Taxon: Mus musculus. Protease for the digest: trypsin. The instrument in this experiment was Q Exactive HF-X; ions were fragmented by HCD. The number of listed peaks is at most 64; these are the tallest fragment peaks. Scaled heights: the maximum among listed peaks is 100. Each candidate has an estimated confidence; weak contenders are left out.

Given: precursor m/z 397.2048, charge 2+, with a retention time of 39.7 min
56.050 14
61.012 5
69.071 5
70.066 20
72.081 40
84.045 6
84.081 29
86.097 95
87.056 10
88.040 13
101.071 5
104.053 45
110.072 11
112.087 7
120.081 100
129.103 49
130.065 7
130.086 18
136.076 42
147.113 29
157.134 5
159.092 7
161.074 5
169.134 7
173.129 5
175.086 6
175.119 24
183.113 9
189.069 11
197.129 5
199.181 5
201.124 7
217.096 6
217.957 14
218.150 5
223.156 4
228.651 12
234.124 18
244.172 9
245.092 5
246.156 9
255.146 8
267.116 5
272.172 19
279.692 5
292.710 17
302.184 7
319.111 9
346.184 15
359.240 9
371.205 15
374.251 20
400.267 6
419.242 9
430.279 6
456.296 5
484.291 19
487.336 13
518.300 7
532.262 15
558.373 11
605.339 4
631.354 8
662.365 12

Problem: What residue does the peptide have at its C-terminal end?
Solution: Arginine, i.e. R.

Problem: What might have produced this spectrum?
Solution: MGSVFPR
Confidence in the match: 99%
Competing matches: n/a

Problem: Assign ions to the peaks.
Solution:
- immonium F, 120.081
- immonium M, 104.053
- immonium V, 72.081
- y1, 175.119
- immonium P, 70.066
- y2, 272.172
- y6, 662.365
- b2, 189.069
- y3, 419.242
- y2-NH3, 255.146
- immonium R-NH3, 112.087
- a2, 161.074
- y5, 605.339

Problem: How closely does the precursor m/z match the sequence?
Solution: From the calculated m/z, 397.2049, an error of -0.2 ppm follows.